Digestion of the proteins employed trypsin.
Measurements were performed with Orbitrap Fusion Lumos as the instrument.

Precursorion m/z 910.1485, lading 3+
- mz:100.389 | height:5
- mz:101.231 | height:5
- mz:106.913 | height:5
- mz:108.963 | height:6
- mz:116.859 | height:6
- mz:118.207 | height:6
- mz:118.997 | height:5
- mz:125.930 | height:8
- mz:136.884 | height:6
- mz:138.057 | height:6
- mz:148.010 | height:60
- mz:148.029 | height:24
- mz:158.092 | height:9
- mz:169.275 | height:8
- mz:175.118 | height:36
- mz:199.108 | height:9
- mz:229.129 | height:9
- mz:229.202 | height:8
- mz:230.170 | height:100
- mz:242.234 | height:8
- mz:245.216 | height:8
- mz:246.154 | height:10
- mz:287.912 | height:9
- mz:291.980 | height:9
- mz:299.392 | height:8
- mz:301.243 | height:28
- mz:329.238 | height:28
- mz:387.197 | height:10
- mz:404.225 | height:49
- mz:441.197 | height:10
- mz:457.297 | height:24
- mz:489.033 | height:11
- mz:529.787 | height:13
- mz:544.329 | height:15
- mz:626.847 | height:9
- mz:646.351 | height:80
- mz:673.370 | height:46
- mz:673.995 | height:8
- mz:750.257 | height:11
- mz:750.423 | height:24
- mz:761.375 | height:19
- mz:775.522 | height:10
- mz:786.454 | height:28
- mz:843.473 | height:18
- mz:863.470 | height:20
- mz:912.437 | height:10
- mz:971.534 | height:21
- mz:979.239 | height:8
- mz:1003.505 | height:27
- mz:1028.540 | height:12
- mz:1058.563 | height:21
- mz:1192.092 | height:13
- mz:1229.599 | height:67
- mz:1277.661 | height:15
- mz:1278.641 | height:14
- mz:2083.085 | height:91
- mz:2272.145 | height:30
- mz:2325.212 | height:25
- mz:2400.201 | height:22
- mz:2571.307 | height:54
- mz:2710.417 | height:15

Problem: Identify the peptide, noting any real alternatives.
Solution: [TMT6plex]-VQSELGQSLATRPELEDIEASAR
Estimated probability: 0.99
Next best: n/a

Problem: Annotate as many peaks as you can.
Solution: 158.092 = y1-NH3; 175.118 = y1; 229.129 = y2-NH3; 230.170 = tag ion; 246.154 = y2; 301.243 = a1; 329.238 = b1; 387.197 = y4-NH3; 404.225 = y4; 457.297 = b2; 544.329 = b3; 646.351 = y6; 673.370 = b4; 750.423 = b12++; 761.375 = y7; 786.454 = b5; 843.473 = b6; 863.470 = b14++; 971.534 = b7; 1003.505 = y9; 1028.540 = y19++; 1058.563 = b8; 1192.092 = y22-NH3++; 1229.599 = y11; 1277.661 = b22++; 2083.085 = b17; 2272.145 = y21; 2325.212 = b19; 2400.201 = y22

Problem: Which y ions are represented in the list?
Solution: y1, y2, y4, y6, y7, y9, y11, y19, y21 and y22.